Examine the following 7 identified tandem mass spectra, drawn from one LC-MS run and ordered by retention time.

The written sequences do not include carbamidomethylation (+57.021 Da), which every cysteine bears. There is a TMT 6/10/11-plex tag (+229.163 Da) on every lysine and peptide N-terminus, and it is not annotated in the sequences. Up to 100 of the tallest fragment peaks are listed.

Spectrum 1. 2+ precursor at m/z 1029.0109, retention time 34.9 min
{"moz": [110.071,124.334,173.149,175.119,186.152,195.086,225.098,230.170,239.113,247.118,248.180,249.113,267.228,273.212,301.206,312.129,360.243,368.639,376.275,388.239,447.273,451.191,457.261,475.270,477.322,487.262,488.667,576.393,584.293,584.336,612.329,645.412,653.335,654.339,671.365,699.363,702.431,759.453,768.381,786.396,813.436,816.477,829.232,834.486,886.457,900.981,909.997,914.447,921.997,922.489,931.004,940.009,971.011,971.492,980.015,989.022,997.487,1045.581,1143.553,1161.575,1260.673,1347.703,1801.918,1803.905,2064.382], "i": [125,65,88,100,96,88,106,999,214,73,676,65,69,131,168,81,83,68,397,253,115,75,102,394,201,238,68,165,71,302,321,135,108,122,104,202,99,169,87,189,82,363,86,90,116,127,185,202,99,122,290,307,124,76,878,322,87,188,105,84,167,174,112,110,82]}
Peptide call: ASSHSSQTQGGGS(ph)VTK
Conf.: very high, 99%
Modifications: phosphorylation on S13 | Chemical formula: C75[13C]8H140N23[15N]2O33P | Mass error: +3.9 ppm | Bond coverage: 11 of 15 | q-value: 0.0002 | Species: Homo sapiens
Fragment assignments: 110.071: imm(H); 225.098: int(SH); 230.170: cleaved tag; 273.212: a1; 301.206: b1; 312.129: int(SSH); 360.243: a2; 376.275: y1; 388.239: b2; 447.273: a3; 457.261: b3-H2O; 475.270: b3; 477.322: y2; 576.393: y3; 584.336: a4; 612.329: b4; 645.412: y4-H3PO4; 671.365: a5; 699.363: b5; 702.431: y5-H3PO4; 759.453: y6-H3PO4; 768.381: b6-H2O; 786.396: b6; 816.477: y7-H3PO4; 886.457: a7; 914.447: b7; 980.015: parent-H3PO4^2; 997.487: b8-H2O; 1045.581: y9-H3PO4; 1143.553: b9; 1260.673: y11-H3PO4; 1347.703: y12-H3PO4

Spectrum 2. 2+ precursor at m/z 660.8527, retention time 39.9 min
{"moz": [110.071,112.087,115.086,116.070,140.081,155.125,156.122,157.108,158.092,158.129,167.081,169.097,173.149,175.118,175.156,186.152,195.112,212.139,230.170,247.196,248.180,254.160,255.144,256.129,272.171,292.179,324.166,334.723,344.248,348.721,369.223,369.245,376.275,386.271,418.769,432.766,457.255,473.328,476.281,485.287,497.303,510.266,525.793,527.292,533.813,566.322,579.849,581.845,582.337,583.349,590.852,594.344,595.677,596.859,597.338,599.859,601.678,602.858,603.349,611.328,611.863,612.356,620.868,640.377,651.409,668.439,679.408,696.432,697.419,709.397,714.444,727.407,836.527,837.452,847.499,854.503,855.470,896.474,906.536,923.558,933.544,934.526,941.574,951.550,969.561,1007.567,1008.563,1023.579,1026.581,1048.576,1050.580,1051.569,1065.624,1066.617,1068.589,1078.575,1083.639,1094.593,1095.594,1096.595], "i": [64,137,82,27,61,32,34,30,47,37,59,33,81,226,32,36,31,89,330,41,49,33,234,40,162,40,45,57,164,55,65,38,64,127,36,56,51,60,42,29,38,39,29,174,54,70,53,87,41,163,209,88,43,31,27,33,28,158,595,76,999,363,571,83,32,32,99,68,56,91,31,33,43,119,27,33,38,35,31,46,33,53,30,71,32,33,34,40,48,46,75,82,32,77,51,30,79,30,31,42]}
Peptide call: RQS(ph)LPASPR
Conf.: very high, 99%
Modifications: phosphorylation on S3 | Chemical formula: C50[13C]4H95N17[15N]O18P | Mass error: -0.4 ppm | Bond coverage: 5 of 8 | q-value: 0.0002 | Species: Homo sapiens
Fragment assignments: 112.087: imm(R-NH3); 157.108: y1-H2O; 158.092: y1-NH3; 175.118: y1; 230.170: cleaved tag; 254.160: y2-H2O; 255.144: y2-NH3; 256.129: int(PAS); 272.171: y2; 348.721: b4-H3PO4^2; 386.271: b1; 432.766: b6-H3PO4^2; 476.281: b7-H3PO4^2; 497.303: b2-NH3; 510.266: y5-NH3; 527.292: y5; 583.349: b3-H3PO4; 611.863: parent-H3PO4^2; 640.377: y6; 696.432: b4-H3PO4; 709.397: y7-H3PO4; 837.452: y8-H3PO4; 951.550: b7-H3PO4

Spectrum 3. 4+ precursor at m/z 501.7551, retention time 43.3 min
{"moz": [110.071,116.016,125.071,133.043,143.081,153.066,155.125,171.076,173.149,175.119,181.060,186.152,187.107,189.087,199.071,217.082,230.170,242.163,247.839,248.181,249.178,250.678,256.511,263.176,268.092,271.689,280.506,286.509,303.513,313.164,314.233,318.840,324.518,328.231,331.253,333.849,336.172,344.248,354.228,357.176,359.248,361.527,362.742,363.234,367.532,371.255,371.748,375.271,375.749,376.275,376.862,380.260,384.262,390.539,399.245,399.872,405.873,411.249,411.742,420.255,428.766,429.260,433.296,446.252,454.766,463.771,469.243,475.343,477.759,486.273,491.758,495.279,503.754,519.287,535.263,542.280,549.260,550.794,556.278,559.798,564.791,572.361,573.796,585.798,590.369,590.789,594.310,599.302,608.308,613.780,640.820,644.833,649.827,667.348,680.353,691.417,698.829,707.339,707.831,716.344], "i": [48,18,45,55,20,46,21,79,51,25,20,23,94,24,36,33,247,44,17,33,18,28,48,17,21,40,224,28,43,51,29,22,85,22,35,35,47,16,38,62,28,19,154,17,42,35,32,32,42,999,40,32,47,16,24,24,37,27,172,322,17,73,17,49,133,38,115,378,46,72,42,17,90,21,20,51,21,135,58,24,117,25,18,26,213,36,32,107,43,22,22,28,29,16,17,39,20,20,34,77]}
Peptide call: RRLS(ph)DCESTDVK
Conf.: very high, 99%
Modifications: phosphorylation on S4 | Chemical formula: C73[13C]8H141N22[15N]2O30PS | Mass error: +0.0 ppm | Bond coverage: 9 of 11 | Species: Homo sapiens
Fragment assignments: 133.043: imm(C(cam)); 171.076: int(ST-H2O); 189.087: int(ST); 199.071: int(ES-H2O); 217.082: int(ES); 230.170: cleaved tag; 263.176: b2-NH3^2; 271.689: b2^2; 313.164: b5^3; 328.231: b3^2; 359.248: y1-NH3; 362.742: b4-H3PO4^2; 376.275: y1; 420.255: b5-H3PO4^2; 469.243: b5^2; 475.343: y2; 549.260: b6^2; 564.791: b7-H3PO4^2; 572.361: y3-H2O; 590.369: y3; 608.308: b8-H3PO4^2; 613.780: b7^2; 691.417: y4; 716.344: b10-H3PO4^2

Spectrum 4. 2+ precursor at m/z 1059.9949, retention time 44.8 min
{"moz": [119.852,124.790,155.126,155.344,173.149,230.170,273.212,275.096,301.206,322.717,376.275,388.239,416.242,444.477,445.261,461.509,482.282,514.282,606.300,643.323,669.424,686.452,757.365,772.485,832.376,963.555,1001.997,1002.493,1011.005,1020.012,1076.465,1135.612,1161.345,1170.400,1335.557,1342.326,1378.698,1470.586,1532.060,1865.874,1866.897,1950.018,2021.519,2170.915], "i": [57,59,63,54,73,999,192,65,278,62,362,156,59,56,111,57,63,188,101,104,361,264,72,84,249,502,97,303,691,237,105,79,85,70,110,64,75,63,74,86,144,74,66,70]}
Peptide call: ASGS(ph)ENEGDYNPGRK
Conf.: very high, 99%
Modifications: phosphorylation on S4 | Chemical formula: C79[13C]8H138N23[15N]2O34P | Mass error: -1.5 ppm | Bond coverage: 8 of 14 | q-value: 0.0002 | Species: Homo sapiens
Fragment assignments: 230.170: cleaved tag; 273.212: a1; 301.206: b1; 376.275: y1; 388.239: b2; 445.261: b3; 514.282: b4-H3PO4; 643.323: b5-H3PO4; 669.424: y4-NH3; 686.452: y4; 757.365: b6-H3PO4; 963.555: y6; 1011.005: parent-H3PO4^2; 1135.612: y8; 1335.557: b11-H3PO4; 1378.698: y10

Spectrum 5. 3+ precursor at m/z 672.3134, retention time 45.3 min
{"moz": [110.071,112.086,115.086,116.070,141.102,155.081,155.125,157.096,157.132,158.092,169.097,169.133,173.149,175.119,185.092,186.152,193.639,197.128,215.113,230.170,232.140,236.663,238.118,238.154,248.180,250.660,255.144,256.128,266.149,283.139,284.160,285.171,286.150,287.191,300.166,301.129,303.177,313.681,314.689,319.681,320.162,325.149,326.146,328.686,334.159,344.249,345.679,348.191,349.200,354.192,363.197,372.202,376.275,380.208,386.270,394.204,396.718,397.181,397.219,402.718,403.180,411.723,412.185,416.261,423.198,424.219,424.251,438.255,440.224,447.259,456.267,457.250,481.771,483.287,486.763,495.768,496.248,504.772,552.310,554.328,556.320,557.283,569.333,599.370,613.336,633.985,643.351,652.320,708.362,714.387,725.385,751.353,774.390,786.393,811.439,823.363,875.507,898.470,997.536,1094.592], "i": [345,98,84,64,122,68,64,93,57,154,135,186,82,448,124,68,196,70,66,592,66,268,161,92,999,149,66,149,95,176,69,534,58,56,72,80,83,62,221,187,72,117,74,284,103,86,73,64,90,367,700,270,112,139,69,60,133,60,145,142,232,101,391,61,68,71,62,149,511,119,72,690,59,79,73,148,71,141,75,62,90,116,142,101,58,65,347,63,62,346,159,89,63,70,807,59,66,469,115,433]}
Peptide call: RNS(ph)SS(ph)PVSPASVPGQR
Conf.: very high, 98%
Modifications: phosphorylation on S3 and phosphorylation on S5 | Chemical formula: C74[13C]4H134N25[15N]O32P2 | Mass error: -2.7 ppm | Bond coverage: 13 of 15 | Species: Homo sapiens
Fragment assignments: 112.086: imm(R-NH3); 141.102: int(PA-CO); 155.081: int(PG); 157.096: int(SP-CO); 158.092: y1-NH3; 169.097: int(PA); 169.133: int(PV-CO); 175.119: y1; 185.092: int(SP); 193.639: b1^2; 197.128: int(PV); 230.170: cleaved tag; 238.118: int(SPA-H2O); 250.660: b2^2; 256.128: int(SPA); 266.149: int(PVS-H2O); 283.139: int(PGQ); 284.160: int(PVS); 285.171: b3-H3PO4^2; 286.150: y2-NH3; 303.177: y2; 328.686: b4-H3PO4^2; 334.159: b3^2; 386.270: b1; 397.219: y8-H2O^2; 412.185: b5-H3PO4^2; 440.224: y4-NH3; 457.250: y4; 483.287: b2-NH3; 556.320: y5; 569.333: b3-H3PO4; 643.351: y6; 714.387: y7; 811.439: y8; 823.363: b5-H3PO4; 898.470: y9; 997.536: y10; 1094.592: y11

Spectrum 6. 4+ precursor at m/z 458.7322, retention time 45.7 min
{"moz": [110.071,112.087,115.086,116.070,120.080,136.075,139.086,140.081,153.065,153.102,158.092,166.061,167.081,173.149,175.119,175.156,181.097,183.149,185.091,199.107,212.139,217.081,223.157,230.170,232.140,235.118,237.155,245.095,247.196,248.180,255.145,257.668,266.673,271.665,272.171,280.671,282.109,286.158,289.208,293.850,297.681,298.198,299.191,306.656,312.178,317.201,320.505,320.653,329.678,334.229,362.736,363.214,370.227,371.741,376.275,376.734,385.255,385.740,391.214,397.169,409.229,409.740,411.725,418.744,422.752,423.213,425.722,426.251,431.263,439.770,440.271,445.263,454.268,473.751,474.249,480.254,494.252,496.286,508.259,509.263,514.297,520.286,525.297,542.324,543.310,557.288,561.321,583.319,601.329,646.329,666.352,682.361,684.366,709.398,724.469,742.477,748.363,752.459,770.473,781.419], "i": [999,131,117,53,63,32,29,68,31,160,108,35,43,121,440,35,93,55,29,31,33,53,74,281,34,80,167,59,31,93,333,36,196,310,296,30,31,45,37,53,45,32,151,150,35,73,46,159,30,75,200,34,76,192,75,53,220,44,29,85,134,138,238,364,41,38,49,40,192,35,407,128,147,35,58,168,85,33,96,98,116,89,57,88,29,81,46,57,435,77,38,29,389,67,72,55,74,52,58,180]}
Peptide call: SRS(ph)PLHPM(ox)SEIPR
Conf.: high, 95%
Modifications: phosphorylation on S3 and oxidation on M8 | Chemical formula: C72[13C]4H128N22[15N]O25PS | Mass error: -1.0 ppm | Bond coverage: 11 of 12 | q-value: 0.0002 | Species: Homo sapiens
Fragment assignments: 110.071: imm(H); 112.087: imm(R-NH3); 158.092: y1-NH3; 175.119: y1; 230.170: cleaved tag; 237.155: b2^2; 255.145: y2-NH3; 271.665: b3-H3PO4^2; 272.171: y2; 289.208: a1; 317.201: b1; 320.653: b3^2; 376.734: b5-H3PO4^2; 385.255: y3; 391.214: y7-CH4SO^2; 423.213: y7^2; 425.722: b5^2; 445.263: b6-H3PO4^2; 494.252: b6^2; 496.286: y4-H2O; 514.297: y4; 542.324: b3-H3PO4; 583.319: y5-H2O; 601.329: y5; 684.366: y6-CH4SO; 748.363: y6; 752.459: b5-H3PO4; 781.419: y7-CH4SO

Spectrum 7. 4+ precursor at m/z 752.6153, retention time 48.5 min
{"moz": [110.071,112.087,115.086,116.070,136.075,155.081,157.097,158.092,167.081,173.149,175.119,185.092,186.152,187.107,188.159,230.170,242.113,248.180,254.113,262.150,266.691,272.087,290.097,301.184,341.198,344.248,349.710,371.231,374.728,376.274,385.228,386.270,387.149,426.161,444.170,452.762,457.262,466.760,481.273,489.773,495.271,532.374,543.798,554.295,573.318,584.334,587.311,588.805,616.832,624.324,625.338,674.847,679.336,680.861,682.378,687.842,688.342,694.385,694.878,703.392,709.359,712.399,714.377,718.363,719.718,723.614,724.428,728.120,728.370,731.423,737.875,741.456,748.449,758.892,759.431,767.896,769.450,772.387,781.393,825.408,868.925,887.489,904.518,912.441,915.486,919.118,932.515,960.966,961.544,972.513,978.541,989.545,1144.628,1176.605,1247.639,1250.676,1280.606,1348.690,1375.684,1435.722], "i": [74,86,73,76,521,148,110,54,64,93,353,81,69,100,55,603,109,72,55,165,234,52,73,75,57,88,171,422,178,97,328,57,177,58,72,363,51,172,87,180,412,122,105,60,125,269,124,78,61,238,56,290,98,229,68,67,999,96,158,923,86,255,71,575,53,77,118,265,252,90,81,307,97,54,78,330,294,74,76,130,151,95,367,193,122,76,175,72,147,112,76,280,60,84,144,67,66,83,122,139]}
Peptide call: RTGGPAYGPSSDVSTAS(ph)ETESEKR
Conf.: very high, 99%
Modifications: phosphorylation on S17 | Chemical formula: C116[13C]8H202N33[15N]2O49P | Mass error: -0.5 ppm | Bond coverage: 16 of 23 | Species: Homo sapiens
Fragment assignments: 112.087: imm(R-NH3); 136.075: imm(Y); 155.081: int(GP); 157.097: int(PS-CO); 158.092: y1-NH3; 167.081: int(PS-H2O); 175.119: y1; 185.092: int(PS); 187.107: int(VS); 230.170: cleaved tag; 242.113: int(GPS); 266.691: y2^2; 272.087: int(SSD-H2O); 290.097: int(SSD); 301.184: b4^2; 341.198: b5-NH3^2; 349.710: b5^2; 374.728: y4^2; 385.228: b6^2; 386.270: b1; 387.149: int(PSSD); 466.760: b7^2; 489.773: y6^2; 495.271: b8^2; 532.374: y2; 543.798: b9^2; 554.295: y7^2; 584.334: b4-NH3; 587.311: b10^2; 588.805: y8-H3PO4^2; 624.324: y9-H3PO4^2; 674.847: y10-H3PO4^2; 679.336: b12-H2O^2; 688.342: b12^2; 718.363: y11-H3PO4^2; 728.120: parent-H3PO4^4; 728.370: parent-H3PO4^4 M+1; 731.423: y4-NH3; 737.875: b13^2; 741.456: a6; 748.449: y4; 767.896: y12-H3PO4^2; 769.450: b6; 772.387: b14-H2O^2; 781.393: b14^2; 825.408: y13-H3PO4^2; 868.925: y14-H3PO4^2; 904.518: a7; 912.441: y15-H3PO4^2; 915.486: b7-NH3; 932.515: b7; 960.966: y16-H3PO4^2; 972.513: b8-NH3; 978.541: y6; 1176.605: y8-H3PO4; 1247.639: y9-H3PO4; 1348.690: y10-H3PO4; 1375.684: b12; 1435.722: y11-H3PO4

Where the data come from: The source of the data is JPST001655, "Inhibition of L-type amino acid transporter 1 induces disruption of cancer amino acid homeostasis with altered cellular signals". The sample was taken from Homo sapiens. Phosphoproteomics of three human biliary tract cancer cell lines treated briefly with the LAT1 inhibitor JPH203 versus untreated controls. Cells were treated for 15 or 30 minutes to find immediate phosphorylation signaling changes. Conditions of this sample: material: biliary tract cancer cells; strain: KKU-100; time: 15 min; extract: Fe(III)-IMAC phosphopeptide enrichment. The peptides result from digestion with trypsin. The mass spectrometer was Q Exactive.